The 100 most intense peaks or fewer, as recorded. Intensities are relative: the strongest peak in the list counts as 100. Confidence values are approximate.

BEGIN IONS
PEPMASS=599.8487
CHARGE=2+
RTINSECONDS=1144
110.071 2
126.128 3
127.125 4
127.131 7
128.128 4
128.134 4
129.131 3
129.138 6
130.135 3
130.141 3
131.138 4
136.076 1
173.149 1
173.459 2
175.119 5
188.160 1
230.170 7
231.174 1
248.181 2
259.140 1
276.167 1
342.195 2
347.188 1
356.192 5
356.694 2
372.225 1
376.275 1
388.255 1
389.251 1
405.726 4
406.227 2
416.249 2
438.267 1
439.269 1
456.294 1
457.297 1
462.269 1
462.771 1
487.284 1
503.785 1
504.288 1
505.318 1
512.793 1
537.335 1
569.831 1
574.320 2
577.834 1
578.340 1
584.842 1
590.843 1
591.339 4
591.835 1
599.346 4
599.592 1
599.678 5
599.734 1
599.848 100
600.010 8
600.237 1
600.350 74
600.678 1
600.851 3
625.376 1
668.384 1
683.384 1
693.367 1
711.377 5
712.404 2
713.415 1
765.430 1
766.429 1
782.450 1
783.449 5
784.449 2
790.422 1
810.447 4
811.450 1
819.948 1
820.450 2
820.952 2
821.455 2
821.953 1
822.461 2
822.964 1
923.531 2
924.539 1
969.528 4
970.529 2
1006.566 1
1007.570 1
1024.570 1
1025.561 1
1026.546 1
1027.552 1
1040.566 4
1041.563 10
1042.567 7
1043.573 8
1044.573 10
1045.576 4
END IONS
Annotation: y1 at 175.119, y2 at 276.167, y3 at 389.251, y5 at 625.376, y6 at 712.404, y7 at 783.449, b1 at 416.249, b2 at 487.284, b3 at 574.320, b4 at 711.377, b4^2+ at 356.192, b5 at 810.447, b5^2+ at 405.726, b6 at 923.531, b6^2+ at 462.269, b7 at 1024.570, b7^2+ at 512.793, y2-NH3 at 259.140, y3-NH3 at 372.225, y7-H2O at 765.430, b4-H2O at 693.367, b4-H2O^2+ at 347.188, b7-H2O at 1006.566, b7-H2O^2+ at 503.785, a1 at 388.255, a4 at 683.384, a5 at 782.450, prec-H2O^2+ at 590.843, prec-NH3^2+ at 591.339, prec^2+ at 599.848, immonium H at 110.071, cleaved tag at 230.170, tag reporter at 126.128, tag reporter at 127.125, tag reporter at 127.131, tag reporter at 128.128, tag reporter at 128.134, tag reporter at 129.131, tag reporter at 129.138, tag reporter at 130.135, tag reporter at 130.141, tag reporter at 131.138, cleaved tag iso1 at 231.174, b4^2+ iso1 at 356.694, b5^2+ iso1 at 406.227, b6^2+ iso1 at 462.771, b7-H2O^2+ iso1 at 504.288, prec-NH3^2+ iso1 at 591.835, prec^2+ iso1 at 600.350, prec^2+ iso2 at 600.851, y7-H2O iso1 at 766.429, y7 iso1 at 784.449, b5 iso1 at 811.450, b6 iso1 at 924.539, b7-H2O iso1 at 1007.570
Assignment: [TMT6plex]-WASHVLTR
Probability: 0.99
PTMs: a TMT 6/10/11-plex tag on the N-terminus; Matched intensity: 75%; Bond coverage: 7 of 7; From protein: Cilia- and flagella-associated protein 45 (CFAP45, Q9UL16); Taxon: Homo sapiens; Order not fixed by the main ion series: none

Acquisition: Sample: Homo sapiens. Sample details: material: sperm from semen; clinical group: normal. Peptides were produced with trypsin as the protease. Note that the data were acquired on Orbitrap Fusion with HCD fragmentation.